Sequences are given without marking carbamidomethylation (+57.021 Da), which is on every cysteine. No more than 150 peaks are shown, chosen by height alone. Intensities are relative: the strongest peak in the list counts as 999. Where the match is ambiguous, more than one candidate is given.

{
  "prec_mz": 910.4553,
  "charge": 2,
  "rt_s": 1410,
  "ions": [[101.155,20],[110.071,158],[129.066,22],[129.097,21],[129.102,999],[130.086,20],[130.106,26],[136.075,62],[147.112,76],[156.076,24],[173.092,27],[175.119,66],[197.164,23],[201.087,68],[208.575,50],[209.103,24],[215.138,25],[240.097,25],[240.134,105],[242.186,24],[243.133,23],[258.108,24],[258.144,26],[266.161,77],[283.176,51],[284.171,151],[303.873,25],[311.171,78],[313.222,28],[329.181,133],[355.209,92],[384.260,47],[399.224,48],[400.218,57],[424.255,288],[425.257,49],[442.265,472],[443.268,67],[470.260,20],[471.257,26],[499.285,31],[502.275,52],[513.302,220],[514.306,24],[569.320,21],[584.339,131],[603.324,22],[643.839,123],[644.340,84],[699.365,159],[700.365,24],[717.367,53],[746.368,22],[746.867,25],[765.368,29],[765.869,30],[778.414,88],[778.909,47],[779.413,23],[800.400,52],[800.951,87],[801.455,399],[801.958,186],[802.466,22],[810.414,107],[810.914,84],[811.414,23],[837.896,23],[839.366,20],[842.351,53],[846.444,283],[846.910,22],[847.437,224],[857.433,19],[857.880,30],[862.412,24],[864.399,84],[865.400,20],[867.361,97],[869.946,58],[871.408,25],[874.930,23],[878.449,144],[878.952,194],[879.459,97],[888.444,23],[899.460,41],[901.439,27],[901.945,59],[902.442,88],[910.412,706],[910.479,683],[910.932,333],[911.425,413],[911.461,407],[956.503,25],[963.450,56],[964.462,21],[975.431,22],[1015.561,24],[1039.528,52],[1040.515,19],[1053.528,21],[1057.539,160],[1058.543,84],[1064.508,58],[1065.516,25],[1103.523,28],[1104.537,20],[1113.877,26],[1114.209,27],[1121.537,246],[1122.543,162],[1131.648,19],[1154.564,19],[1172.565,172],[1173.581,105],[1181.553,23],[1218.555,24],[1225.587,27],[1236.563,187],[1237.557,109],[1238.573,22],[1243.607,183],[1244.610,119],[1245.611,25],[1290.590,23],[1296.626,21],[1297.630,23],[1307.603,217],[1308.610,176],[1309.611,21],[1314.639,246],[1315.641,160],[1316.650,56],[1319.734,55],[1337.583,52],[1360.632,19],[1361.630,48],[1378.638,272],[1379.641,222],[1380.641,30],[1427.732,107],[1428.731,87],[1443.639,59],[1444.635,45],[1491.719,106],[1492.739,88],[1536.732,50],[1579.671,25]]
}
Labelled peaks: 129.102 is y1-H2O; 442.265 is b4; 424.255 is b4-H2O; 1378.638 is y13; 1314.639 is y13-CH4SO; 1121.537 is y10; 1379.641 is y13 iso1; 513.302 is b5; 1307.603 is y12; 878.952 is precursor-CH4SO 2+ iso1; 1236.563 is y11; 1243.607 is y12-CH4SO; 1308.610 is y12 iso1; 1172.565 is y11-CH4SO; 1122.543 is y10 iso1; 1315.641 is y13-CH4SO iso1; 1057.539 is y10-CH4SO; 699.365 is b7; 110.071 is imm. H; 284.171 is y2; 878.449 is precursor-CH4SO 2+; 329.181 is b3; 584.339 is b6; 1244.610 is y12-CH4SO iso1; 1237.557 is y11 iso1; 810.414 is y15 2+; 1427.732 is y14-CH4SO; 1491.719 is y14; 240.134 is int(EK-H2O); 879.459 is precursor-CH4SO 2+ iso2; 355.209 is y3; 778.414 is y15-CH4SO 2+; 902.442 is precursor-NH3 2+ iso1; 1428.731 is y14-CH4SO iso1; 864.399 is y7; 810.914 is y15 2+ iso1; 1058.543 is y10-CH4SO iso1; 311.171 is b3-H2O; 266.161 is y2-H2O; 147.112 is y1; 201.087 is b2; 443.268 is b4 iso1; 901.945 is precursor-NH3 2+; 1064.508 is y9; 1316.650 is y13-CH4SO iso2; 717.367 is y6; 800.400 is y7-CH4SO; 502.275 is y4; 1536.732 is b15; 425.257 is b4-H2O iso1; 384.260 is int(KLAA); 778.909 is y15-CH4SO 2+ iso1; 1380.641 is y13 iso2; 313.222 is int(KLA); 173.092 is a2; 901.439 is precursor-H2O 2+; 258.144 is int(EK); 130.106 is y1-H2O iso1; 956.503 is b10; 1245.611 is y12-CH4SO iso2; 746.867 is y14 2+ iso1; 1065.516 is y9 iso1; 258.108 is int(AAD); 242.186 is int(KL); 700.365 is b7 iso1; 1218.555 is y11-H2O; 514.306 is b5 iso1; 209.103 is int(AH); 874.930 is y16 2+; 779.413 is y15-CH4SO 2+ iso2; 811.414 is y15 2+ iso2; 746.368 is y14 2+; 603.324 is y5; 1309.611 is y12 iso2; 865.400 is y7 iso1; 130.086 is y1-NH3; 1360.632 is y13-H2O; 857.433 is b9
First choice: AEKLAADGTVM[+15.9949]NTFAHK (0.99)
Matched intensity: 58%
Backbone bonds with an ion: 16 of 16
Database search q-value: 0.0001
Source protein: Heat shock protein beta-7 (HSPB7, Q9UBY9)
Protein's organism: Homo sapiens
Order not shown by the fragments: none

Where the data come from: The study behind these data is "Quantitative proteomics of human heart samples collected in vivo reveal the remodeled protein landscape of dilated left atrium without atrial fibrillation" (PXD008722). Derived from Homo sapiens. Recorded for this sample: material: right atrium biopsy; clinical group: mitral valve regurgitation; fraction: 4. Protein digestion was performed with trypsin. Precursors were fragmented using HCD; instrument: Q Exactive.